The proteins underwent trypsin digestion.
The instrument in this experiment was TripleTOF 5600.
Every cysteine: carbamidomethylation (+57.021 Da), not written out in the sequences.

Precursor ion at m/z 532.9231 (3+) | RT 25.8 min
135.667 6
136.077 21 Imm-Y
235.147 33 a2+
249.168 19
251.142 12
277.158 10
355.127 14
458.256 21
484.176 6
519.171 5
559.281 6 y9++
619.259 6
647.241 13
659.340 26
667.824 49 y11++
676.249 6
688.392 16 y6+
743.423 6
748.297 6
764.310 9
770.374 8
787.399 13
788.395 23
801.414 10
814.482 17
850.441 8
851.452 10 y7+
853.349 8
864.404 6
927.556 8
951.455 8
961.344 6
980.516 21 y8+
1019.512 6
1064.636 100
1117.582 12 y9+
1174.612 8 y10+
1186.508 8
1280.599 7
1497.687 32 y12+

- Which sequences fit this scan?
  VYCGHEYTVNNLK (secure)

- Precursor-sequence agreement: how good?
  +4.5 ppm, based on a calculated m/z of 532.9207.

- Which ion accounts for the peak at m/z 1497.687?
  Assignment for m/z 1497.687: y12+, i.e. the last 12 residues (YCGHEYTVNNLK), charge 1+.

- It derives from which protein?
  Hydroxyacylglutathione hydrolase, mitochondrial (Hagh, Q99KB8), residues 218 to 230.

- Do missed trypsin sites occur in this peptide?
  Zero.